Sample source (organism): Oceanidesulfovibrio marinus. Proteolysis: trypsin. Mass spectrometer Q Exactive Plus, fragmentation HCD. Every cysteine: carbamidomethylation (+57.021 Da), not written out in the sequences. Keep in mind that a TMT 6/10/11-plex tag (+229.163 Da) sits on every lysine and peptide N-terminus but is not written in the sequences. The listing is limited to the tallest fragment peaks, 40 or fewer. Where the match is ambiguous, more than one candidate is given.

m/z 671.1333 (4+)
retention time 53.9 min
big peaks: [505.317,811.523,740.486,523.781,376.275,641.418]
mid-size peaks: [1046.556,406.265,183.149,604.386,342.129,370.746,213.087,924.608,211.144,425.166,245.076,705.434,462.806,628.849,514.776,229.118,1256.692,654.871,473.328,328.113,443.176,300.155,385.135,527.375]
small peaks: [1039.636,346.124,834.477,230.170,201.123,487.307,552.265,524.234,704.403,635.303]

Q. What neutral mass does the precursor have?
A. 2680.504 Da; that is (m/z − 1.00728) times 4.

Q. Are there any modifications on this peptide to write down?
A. No modifications to list.

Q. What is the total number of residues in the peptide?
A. Its length is 22 residues.

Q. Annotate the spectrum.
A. 183.149 [internal PL-28] | 201.123 [internal TV] | 211.144 [internal PL] | 213.087 [internal PD] | 229.118 [internal ID] | 230.170 [intact tag] | 245.076 [internal DE] | 300.155 [internal AID] | 328.113 [internal DET-18] | 342.129 [internal PDE] | 346.124 [internal DET] | 376.275 [y1] | 443.176 [internal PDET] | 487.307 [y2-18] | 505.317 [y2] | 514.776 [y7-18^2] | 523.781 [y7^2] | 527.375 [b3] | 552.265 [internal PLPDE] | 604.386 [y3] | 628.849 [y9^2] | 641.418 [b5] | 705.434 [y4] | 740.486 [b6] | 811.523 [b7] | 834.477 [y5] | 924.608 [b8] | 1039.636 [b9] | 1046.556 [y7] | 1256.692 [y9]

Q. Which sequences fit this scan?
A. ALLGGVAIDETGVPLPDETVEK 0.99

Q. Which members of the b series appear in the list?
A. b3, b5, b6, b7, b8 and b9.

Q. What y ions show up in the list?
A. y1, y2, y3, y4, y5, y7 and y9.